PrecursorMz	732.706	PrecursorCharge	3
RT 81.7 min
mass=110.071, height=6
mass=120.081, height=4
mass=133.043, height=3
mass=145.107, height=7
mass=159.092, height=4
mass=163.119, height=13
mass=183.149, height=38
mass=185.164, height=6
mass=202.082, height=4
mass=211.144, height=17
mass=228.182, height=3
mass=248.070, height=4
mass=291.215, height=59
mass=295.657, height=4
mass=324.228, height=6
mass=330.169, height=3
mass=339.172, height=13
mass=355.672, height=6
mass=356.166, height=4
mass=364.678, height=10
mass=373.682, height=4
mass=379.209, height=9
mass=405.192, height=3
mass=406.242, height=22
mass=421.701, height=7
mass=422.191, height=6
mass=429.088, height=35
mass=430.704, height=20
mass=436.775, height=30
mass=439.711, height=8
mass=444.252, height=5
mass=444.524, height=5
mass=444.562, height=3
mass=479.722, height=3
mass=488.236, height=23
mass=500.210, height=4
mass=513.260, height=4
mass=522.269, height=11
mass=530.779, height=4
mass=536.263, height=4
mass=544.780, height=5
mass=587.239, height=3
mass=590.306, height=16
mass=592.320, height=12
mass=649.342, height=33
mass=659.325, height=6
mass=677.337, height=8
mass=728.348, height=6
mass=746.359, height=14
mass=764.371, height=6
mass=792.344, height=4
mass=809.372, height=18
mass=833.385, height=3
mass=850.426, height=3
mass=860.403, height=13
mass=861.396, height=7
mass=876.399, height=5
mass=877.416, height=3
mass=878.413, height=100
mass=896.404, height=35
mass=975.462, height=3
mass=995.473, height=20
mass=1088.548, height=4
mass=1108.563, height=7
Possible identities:
1. [iTRAQ4plex]-FSPNSSNPIIVSC[Carbamidomethyl]GWDK[iTRAQ4plex] (confidence 99%)
PTMs: an iTRAQ 4-plex tag on the N-terminus, carbamidomethylation on C13 and an iTRAQ 4-plex tag on K17
Formula: C92[13C]6H150N24[15N]2O29S
Bond coverage: 14 of 16
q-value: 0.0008
Taxon: Homo sapiens
Measured neutral mass: 2195.096 Da
Stretches of unproven order: F1-S2, P3-N4
What each peak is:
mass=110.071, height=6 <n/a>
mass=120.081, height=4 <imm(F)>
mass=133.043, height=3 <imm(C(cam))>
mass=145.107, height=7 <n/a>
mass=159.092, height=4 <imm(W)>
mass=163.119, height=13 <n/a>
mass=183.149, height=38 <int(PI-CO)>
mass=185.164, height=6 <n/a>
mass=202.082, height=4 <int(NS)>
mass=211.144, height=17 <int(PI)>
mass=228.182, height=3 <n/a>
mass=248.070, height=4 <int(SC[Carbamidomethyl])>
mass=291.215, height=59 <y1>
mass=295.657, height=4 <n/a>
mass=324.228, height=6 <int(PII)>
mass=330.169, height=3 <n/a>
mass=339.172, height=13 <n/a>
mass=355.672, height=6 <n/a>
mass=356.166, height=4 <n/a>
mass=364.678, height=10 <n/a>
mass=373.682, height=4 <n/a>
mass=379.209, height=9 <b2>
mass=405.192, height=3 <y5(2+)>
mass=406.242, height=22 <y2>
mass=421.701, height=7 <n/a>
mass=422.191, height=6 <n/a>
mass=429.088, height=35 <n/a>
mass=430.704, height=20 <n/a>
mass=436.775, height=30 <n/a>
mass=439.711, height=8 <n/a>
mass=444.252, height=5 <n/a>
mass=444.524, height=5 <n/a>
mass=444.562, height=3 <n/a>
mass=479.722, height=3 <n/a>
mass=488.236, height=23 <n/a>
mass=500.210, height=4 <int(PNSSN)>
mass=513.260, height=4 <n/a>
mass=522.269, height=11 <n/a>
mass=530.779, height=4 <n/a>
mass=536.263, height=4 <n/a>
mass=544.780, height=5 <n/a>
mass=587.239, height=3 <n/a>
mass=590.306, height=16 <b4>
mass=592.320, height=12 <y3>
mass=649.342, height=33 <y4>
mass=659.325, height=6 <b5-H2O>
mass=677.337, height=8 <b5>
mass=728.348, height=6 <n/a>
mass=746.359, height=14 <b6-H2O>
mass=764.371, height=6 <b6>
mass=792.344, height=4 <y5-NH3>
mass=809.372, height=18 <y5>
mass=833.385, height=3 <n/a>
mass=850.426, height=3 <n/a>
mass=860.403, height=13 <b7-H2O>
mass=861.396, height=7 <n/a>
mass=876.399, height=5 <n/a>
mass=877.416, height=3 <n/a>
mass=878.413, height=100 <b7>
mass=896.404, height=35 <y6>
mass=975.462, height=3 <b8>
mass=995.473, height=20 <y7>
mass=1088.548, height=4 <b9>
mass=1108.563, height=7 <y8>

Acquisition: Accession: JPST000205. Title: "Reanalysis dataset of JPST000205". Species sampled: Homo sapiens. Conditions of this sample: strain: HCT116; material: cells; health: colorectal cancer; itraq mix: metastatic clone (116, 117) vs non-metastatic parent clone (114, 115). The proteins underwent trypsin digestion. Acquisition instrument: LTQ Orbitrap Velos.